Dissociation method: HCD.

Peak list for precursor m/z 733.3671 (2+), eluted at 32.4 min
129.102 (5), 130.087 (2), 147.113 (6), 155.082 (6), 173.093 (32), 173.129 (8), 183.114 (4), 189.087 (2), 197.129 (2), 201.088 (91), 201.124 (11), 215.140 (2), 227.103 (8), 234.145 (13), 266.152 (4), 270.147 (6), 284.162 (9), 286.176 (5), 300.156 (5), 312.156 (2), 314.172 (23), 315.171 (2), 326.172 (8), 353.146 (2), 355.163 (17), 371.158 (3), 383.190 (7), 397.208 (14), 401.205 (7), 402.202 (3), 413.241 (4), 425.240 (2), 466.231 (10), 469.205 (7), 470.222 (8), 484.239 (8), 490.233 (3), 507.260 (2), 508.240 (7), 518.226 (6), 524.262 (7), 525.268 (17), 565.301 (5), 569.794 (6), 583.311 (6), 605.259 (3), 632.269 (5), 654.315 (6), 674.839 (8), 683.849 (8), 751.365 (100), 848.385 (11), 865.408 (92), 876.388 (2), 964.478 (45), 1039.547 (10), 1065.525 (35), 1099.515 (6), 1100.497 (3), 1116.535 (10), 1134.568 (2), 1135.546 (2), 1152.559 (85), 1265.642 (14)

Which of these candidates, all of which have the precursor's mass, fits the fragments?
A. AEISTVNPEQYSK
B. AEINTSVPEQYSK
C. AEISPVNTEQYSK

AEISTVNPEQYSK, choice A. The b and y ion matches total 14 for A, 10 for B and 11 for C.

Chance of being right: 0.99
Assignments: y1 147.11, y2 234.15, y3 397.21, y4 525.27, y5 654.32, y6 751.37, y7 865.41, y8 964.48, y9 1065.53, y10 1152.56, y11 1265.64, b2 201.09, b3 314.17, b4 401.21, y1-H2O 129.10, y1-NH3 130.09, y4-H2O 507.26, y4-NH3 508.24, y7-NH3 848.39, y9-H2O^2 524.26, b4-H2O 383.19, b5-H2O 484.24, b6-H2O 583.31, a2 173.09, a3 286.18, internal IS-CO 173.13, internal IS-H2O 183.11, internal ST 189.09, internal IS 201.12, internal PE 227.10, internal PEQ 355.16, internal STVN 402.20, internal NPEQ 469.21, internal PEQY 518.23, internal PEQYS 605.26